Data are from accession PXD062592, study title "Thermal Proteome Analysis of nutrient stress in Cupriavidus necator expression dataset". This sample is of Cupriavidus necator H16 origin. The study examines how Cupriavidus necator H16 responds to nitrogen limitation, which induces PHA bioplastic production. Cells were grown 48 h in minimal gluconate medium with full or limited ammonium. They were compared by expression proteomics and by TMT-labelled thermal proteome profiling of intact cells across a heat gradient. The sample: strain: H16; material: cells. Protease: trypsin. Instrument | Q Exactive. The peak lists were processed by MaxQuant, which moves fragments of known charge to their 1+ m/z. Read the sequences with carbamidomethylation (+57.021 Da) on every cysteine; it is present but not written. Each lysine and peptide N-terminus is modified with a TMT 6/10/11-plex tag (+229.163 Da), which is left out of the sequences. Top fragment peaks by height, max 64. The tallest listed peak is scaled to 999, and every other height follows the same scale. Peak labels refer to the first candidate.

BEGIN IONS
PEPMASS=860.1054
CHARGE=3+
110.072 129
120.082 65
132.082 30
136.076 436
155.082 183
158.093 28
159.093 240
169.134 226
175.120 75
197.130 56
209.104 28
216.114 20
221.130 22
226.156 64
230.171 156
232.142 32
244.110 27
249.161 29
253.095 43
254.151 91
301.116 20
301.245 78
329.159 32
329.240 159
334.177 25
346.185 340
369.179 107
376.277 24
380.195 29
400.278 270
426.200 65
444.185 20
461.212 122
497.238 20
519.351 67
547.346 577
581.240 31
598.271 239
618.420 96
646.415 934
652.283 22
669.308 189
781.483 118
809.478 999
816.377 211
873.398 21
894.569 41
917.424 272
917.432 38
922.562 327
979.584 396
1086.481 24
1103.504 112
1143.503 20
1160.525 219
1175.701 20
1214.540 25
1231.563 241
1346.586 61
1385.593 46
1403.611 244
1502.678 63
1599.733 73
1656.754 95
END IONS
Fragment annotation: imm. H 110.07, imm. F 120.08, imm. Y 136.08, int(GP) 155.08, y(1)-NH3 158.09, imm. W 159.09, int(PV-CO) 169.13, y(1) 175.12, int(PV) 197.13, int(AH) 209.10, int(GW-CO) 216.11, intact tag 230.17, y(2) 232.14, int(GW) 244.11, int(HD) 253.10, int(GPV) 254.15, int(GDAG) 301.12, a(1) 301.25, y(3)-NH3 329.16, b(1) 329.24, int(YIG) 334.18, y(3) 346.19, int(PVGD) 369.18, b(2) 400.28, y(4)-NH3 444.19, y(4) 461.21, int(PVGDAG) 497.24, a(3) 519.35, b(3) 547.35, y(5)-NH3 581.24, y(5) 598.27, a(4) 618.42, b(4) 646.42, y(6)-NH3 652.28, y(6) 669.31, a(5) 781.48, b(5) 809.48, y(7) 816.38, a(6) 894.57, y(8) 917.42, b(6) 922.56, b(7) 979.58, y(9)-NH3 1086.48, y(9) 1103.50, y(10)-NH3 1143.50, y(10) 1160.53, b(9) 1175.70, y(11)-NH3 1214.54, y(11) 1231.56, y(12) 1346.59, y(13)-H2O 1385.59, y(13) 1403.61, y(14) 1502.68, y(15) 1599.73, y(16) 1656.75
Peptide: VAFVYIGPVGDAGWTFAHDNGR
Match probability: 99%
Molecular formula: C117[13C]4H173N30[15N]O32 | Mass error: -0.9 ppm | Explained intensity: 96% | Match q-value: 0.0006 | Protein: ABC-type transporter, periplasmic component (H16_A0935, Q0KD40) | Protein positions: 52-73